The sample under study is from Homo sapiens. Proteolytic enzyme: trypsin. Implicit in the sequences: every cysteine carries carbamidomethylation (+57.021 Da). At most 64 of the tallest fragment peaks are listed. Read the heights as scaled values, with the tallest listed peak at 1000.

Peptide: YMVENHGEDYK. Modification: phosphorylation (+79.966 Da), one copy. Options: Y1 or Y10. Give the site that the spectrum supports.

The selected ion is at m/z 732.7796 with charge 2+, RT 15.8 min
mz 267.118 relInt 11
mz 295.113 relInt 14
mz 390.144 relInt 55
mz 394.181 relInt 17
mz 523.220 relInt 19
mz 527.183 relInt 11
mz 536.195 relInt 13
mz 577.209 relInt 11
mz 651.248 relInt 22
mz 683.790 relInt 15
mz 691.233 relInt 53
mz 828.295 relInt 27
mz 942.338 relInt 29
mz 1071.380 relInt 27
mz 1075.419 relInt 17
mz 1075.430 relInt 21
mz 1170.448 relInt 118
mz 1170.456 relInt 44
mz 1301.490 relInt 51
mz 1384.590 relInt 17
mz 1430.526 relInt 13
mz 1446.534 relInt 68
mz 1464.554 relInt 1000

It sits on Y10: YMVENHGEDY(+79.97)K. The site that agrees with y2 at 390.144, y5 at 691.233 and y9 at 1170.448 is Y10 and not Y1.

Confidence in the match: 99%
Ion assignments: 267.118 a2 | 295.113 b2 | 390.144 y2 | 394.181 b3 | 523.220 b4 | 536.195 y8++ | 577.209 y9-NH3++ | 651.248 y10++ | 683.790 p-H3PO4++ | 691.233 y5 | 828.295 y6 | 942.338 y7 | 1071.380 y8 | 1075.419 b9 | 1170.448 y9 | 1301.490 y10 | 1464.554 p